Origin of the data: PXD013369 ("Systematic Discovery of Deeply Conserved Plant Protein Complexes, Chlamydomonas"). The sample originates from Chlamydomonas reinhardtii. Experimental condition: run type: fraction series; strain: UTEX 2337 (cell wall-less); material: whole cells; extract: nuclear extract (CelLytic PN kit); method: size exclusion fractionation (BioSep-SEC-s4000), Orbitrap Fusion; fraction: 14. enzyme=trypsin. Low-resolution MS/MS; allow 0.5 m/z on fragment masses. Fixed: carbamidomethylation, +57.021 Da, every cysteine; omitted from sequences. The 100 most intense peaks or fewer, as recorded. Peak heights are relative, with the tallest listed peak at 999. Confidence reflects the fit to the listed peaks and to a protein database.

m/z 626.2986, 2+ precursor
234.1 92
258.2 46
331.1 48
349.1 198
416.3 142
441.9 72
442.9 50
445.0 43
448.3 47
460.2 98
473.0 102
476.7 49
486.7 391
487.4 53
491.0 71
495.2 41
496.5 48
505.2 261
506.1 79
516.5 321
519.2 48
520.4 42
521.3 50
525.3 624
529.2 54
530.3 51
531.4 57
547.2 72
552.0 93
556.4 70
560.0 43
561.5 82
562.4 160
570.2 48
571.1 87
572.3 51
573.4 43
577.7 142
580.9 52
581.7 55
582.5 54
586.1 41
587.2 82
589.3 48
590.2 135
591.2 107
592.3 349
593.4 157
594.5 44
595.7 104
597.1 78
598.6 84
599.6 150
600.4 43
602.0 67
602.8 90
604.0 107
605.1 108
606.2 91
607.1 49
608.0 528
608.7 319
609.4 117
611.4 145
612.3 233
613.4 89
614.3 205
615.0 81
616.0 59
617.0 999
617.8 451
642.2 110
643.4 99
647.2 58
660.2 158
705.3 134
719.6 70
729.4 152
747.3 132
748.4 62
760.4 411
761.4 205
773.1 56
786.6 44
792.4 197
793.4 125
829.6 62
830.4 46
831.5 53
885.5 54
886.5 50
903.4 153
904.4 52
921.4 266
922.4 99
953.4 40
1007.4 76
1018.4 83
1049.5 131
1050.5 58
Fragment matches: 234.1 (y2); 349.1 (y3); 448.3 (y4); 505.2 (y5); 592.3 (y6); 705.3 (y7); 792.4 (y8); 921.4 (y9); 1049.5 (y10); 525.3 (y10^2+); 460.2 (b4); 547.2 (b5); 660.2 (b6); 747.3 (b7); 903.4 (b9); 1018.4 (b10); 529.2 (b5-H2O); 642.2 (b6-H2O); 885.5 (b9-H2O); 519.2 (a5); 617.0 (precursor-H2O^2+); 506.1 (y5 M+1); 593.4 (y6 M+1); 748.4 (b7 M+1); 793.4 (y8 M+1); 922.4 (y9 M+1); 1050.5 (y10 M+1)
Match: AMQESLSGVDSK (99%)
Calculated monoisotopic mass: 1250.5813 Da | Precursor mass error: +1.1 ppm | Matched intensity: 38% | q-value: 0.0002 | Protein's organism: Chlamydomonas reinhardtii | Observed mass: 1250.583 Da